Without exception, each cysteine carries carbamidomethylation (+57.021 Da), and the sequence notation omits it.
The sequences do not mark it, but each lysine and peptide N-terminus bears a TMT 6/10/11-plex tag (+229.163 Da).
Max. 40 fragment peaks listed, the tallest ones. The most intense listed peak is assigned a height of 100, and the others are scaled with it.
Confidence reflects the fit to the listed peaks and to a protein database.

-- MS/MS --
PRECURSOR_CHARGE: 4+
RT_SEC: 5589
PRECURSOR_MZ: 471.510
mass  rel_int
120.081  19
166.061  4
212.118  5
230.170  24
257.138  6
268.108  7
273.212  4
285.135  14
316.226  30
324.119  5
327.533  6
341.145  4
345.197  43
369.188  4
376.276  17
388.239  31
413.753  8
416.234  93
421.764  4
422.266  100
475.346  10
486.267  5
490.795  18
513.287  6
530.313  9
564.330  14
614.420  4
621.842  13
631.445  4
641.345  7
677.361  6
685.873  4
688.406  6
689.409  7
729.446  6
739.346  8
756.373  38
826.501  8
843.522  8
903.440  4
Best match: DAPQDFHPDRVK
Est. probability: 99%
Also possible: none
Formula: C78[13C]8H133N21[15N]2O24
Bond coverage: 10 of 11
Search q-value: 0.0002
Taxon: Homo sapiens
Order not shown by the fragments: P8-D9
Annotated peaks: imm. F 120.081, cleaved tag 230.170, internal FH-CO 257.138, internal FH 285.135, y3++ 316.226, y6+++ 327.533, internal PQD 341.145, b1+ 345.197, internal PDR 369.188, y1+ 376.276, a2+ 388.239, y5-NH3++ 413.753, b2+ 416.234, y5++ 422.266, y2+ 475.346, y6++ 490.795, b3+ 513.287, y7++ 564.330, y3-NH3+ 614.420, y8++ 621.842, y3+ 631.445, b4+ 641.345, y9-NH3++ 677.361, y9++ 685.873, y4-NH3+ 729.446, b5-NH3+ 739.346, b5+ 756.373, y5-NH3+ 826.501, y5+ 843.522, b6+ 903.440

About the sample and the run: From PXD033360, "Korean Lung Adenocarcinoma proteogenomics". Sample organism: Homo sapiens. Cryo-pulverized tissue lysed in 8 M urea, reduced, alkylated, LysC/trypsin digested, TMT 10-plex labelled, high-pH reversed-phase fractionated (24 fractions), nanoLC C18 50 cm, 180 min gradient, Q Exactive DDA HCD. Recorded for this sample: material: lung tissue; clinical group: never-smoker lung adenocarcinoma without EGFR or ALK alteration; extract: tryptic peptides, high-pH reversed-phase fraction, global proteome; fraction: 3. Enzyme used for proteolysis: trypsin. The peptide ions were fragmented by HCD; the mass spectrometer was Q Exactive.